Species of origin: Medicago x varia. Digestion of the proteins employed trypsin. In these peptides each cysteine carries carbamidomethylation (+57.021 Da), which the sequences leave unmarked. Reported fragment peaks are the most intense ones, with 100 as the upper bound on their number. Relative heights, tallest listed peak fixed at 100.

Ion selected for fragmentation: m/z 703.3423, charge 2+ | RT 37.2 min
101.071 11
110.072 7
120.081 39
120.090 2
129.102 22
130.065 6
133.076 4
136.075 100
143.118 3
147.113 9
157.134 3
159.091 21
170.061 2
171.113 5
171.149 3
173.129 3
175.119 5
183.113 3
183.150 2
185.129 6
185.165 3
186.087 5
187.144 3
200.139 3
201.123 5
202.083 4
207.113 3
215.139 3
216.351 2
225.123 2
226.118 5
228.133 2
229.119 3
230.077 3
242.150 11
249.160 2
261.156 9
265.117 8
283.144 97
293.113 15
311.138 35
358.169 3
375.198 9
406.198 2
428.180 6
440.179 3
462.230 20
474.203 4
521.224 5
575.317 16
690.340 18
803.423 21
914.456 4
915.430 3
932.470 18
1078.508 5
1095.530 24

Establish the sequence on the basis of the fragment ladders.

Neutral precursor mass: 1404.670 Da, from m/z 703.3423 at charge 2+.

y ions read from the C-terminal end; the starting point is water plus a proton (19.018):
y1 147.113: +128.095 = K
y2 261.156: +114.043 = N
y3 375.198: +114.042 = N
y4 462.230: +87.032 = S
y5 575.317: +113.087 = L/I
y6 690.340: +115.023 = D
y7 803.423: +113.083 = L/I
y8 932.470: +129.047 = E
y9 1095.530: +163.060 = Y
How far from the last y ion to MH+? 310.15 = tentatively F + Y, order unknown

Here is the b series, read from the N-terminus and starting from a proton (1.007):
b2 311.138: +310.131 = tentatively F + Y, order unknown
b3 474.203: +163.065 = Y

These steps get as far as <310.131>YELDLSNNK, leaving the gaps open. Any L could be I.

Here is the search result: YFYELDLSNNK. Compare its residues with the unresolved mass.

310.131 Da is YF, whose residues add up to 310.132.
Whole peptide: calculated 1404.656 Da, measured 1404.670.

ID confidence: 0.90
Annotation:
immonium F 120.081
y1-H2O 129.102
immonium Y 136.075
y1 147.113
int(LS-CO) 173.129
int(LS-H2O) 183.113
int(LS) 201.123
int(SN) 202.083
int(LD) 229.119
y2 261.156
int(YE-CO) 265.117
a2 283.144
int(YE) 293.113
b2 311.138
y3-NH3 358.169
y3 375.198
int(YEL) 406.198
int(FYE) 440.179
y4 462.230
b3 474.203
int(YELD) 521.224
y5 575.317
y6 690.340
y7 803.423
y8-H2O 914.456
y8-NH3 915.430
y8 932.470
y9-NH3 1078.508
y9 1095.530